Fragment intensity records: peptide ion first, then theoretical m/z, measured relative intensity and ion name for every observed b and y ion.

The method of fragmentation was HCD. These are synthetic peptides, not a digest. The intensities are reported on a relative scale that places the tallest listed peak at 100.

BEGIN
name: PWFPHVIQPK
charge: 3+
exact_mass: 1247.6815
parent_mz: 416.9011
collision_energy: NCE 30
#m/e	Abund	label
147.1128	53.9	y1
244.1656	87.4	y2
284.1393	33.0	b2
333.1634	54.9	b5(2+)
361.2214	41.2	y6(2+)
382.6976	34.4	b6(2+)
409.7478	100.0	y7(2+)
439.2396	22.5	b7(2+)
483.2820	30.8	y8(2+)
485.3082	27.0	y4
528.2606	19.5	b4
576.3217	29.9	y9(2+)
584.3766	28.3	y5
665.3195	22.3	b5
818.4883	41.4	y7
END

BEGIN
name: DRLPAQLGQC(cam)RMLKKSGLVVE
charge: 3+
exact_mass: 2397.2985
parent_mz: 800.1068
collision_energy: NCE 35
#m/e	Abund	label
148.0604	72.1	y1
247.1288	41.6	y2
272.1353	28.4	b2
341.1876	14.7	b6(2+)
385.2194	19.6	b3
553.3093	12.0	b5
648.3355	21.9	b11(2+)
681.3679	39.1	b6
713.8557	19.2	b12(2+)
770.3978	36.6	b13(2+)
834.4453	100.0	b14(2+)
851.4734	11.6	b8
898.4927	67.7	b15(2+)
942.0087	14.8	b16(2+)
970.5195	14.3	b17(2+)
979.5320	10.5	b9
1027.0615	27.7	b18(2+)
1076.5957	17.1	b19(2+)
END

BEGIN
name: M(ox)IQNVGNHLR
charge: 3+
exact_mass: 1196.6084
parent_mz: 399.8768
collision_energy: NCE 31
#m/e	Abund	label
175.1190	30.7	y1
213.1346	22.2	y3(2+)
261.1267	6.1	b2
270.1561	7.4	y4(2+)
288.2030	38.7	y2
298.6668	23.3	y5(2+)
348.2010	14.9	y6(2+)
389.1853	4.4	b3
405.2225	5.8	y7(2+)
425.2619	32.0	y3
469.2518	3.1	y8(2+)
503.2282	4.3	b4
525.7938	2.0	y9(2+)
539.3049	30.9	y4
596.3263	100.0	y5
695.3947	26.6	y6
773.3610	1.3	b7
809.4377	24.1	y7
937.4962	1.6	y8
END

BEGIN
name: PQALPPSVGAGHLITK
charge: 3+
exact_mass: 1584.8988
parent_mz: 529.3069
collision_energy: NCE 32
#m/e	Abund	label
147.1128	47.4	y1
226.1186	70.6	b2
248.1605	27.1	y2
334.7081	15.6	y6(2+)
361.2445	9.6	y3
370.2267	11.7	y7(2+)
398.7374	32.0	y8(2+)
448.2716	21.8	y9(2+)
507.2926	39.4	b5
540.3140	88.7	y11(2+)
668.4090	26.9	y6
680.9010	16.6	y14(2+)
691.3774	37.2	b7
796.4676	100.0	y8
847.4672	13.2	b9
895.5359	12.8	y9
982.5680	12.0	y10
1079.6207	70.7	y11
END